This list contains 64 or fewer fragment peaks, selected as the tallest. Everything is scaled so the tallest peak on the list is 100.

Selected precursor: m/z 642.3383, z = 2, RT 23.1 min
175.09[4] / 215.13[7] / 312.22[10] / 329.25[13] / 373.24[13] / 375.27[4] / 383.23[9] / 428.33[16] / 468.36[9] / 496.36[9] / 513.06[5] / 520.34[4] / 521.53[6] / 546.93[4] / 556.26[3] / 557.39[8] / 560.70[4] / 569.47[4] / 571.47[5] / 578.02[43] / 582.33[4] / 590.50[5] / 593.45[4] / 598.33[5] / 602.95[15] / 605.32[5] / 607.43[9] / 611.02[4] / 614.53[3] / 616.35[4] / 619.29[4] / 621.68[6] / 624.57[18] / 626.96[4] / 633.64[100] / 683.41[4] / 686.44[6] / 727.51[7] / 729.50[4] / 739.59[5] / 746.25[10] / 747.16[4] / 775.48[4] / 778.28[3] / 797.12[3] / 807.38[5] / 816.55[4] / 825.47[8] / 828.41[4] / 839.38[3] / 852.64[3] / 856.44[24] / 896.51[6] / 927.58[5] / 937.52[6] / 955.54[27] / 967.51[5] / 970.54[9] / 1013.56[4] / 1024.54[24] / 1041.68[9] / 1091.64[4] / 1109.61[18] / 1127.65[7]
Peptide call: EIGAAREEVPGR (confidence 99%)
Mods: none; Calculated monoisotopic mass: 1282.6630 Da; Error: -0.7 ppm; Backbone bonds with an ion: 7 of 11; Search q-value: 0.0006
Fragment assignments: y1 (175.09) | y3-NH3 (312.22) | y3 (329.25) | y4 (428.33) | y10++ (521.53) | y5 (557.39) | y11++ (578.02) | b6 (598.33) | precursor-H2O++ (633.64) | y6 (686.44) | b7 (727.51) | y7-NH3 (825.47) | b8-NH3 (839.38) | b8 (856.44) | y8-NH3 (896.51) | a9 (927.58) | b9-H2O (937.52) | b9 (955.54) | y9-NH3 (967.51) | y10-NH3 (1024.54) | y10 (1041.68) | b11-H2O (1091.64) | b11 (1109.61)

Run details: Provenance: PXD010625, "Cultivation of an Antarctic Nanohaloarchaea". Sample details: run type: fraction series; organism: Candidatus Nanohaloarchaeum antarcticus with Halorubrum lacusprofundi (enrichment co-culture); material: cells (whole cell protein extract); extract: SDS-PAGE gel slice, in-gel trypsin digest; fraction: gel slice 52-95 kDa. enzyme=trypsin. Source instrument: Orbitrap Fusion Lumos. Low-resolution MS/MS; allow 0.5 m/z on fragment masses.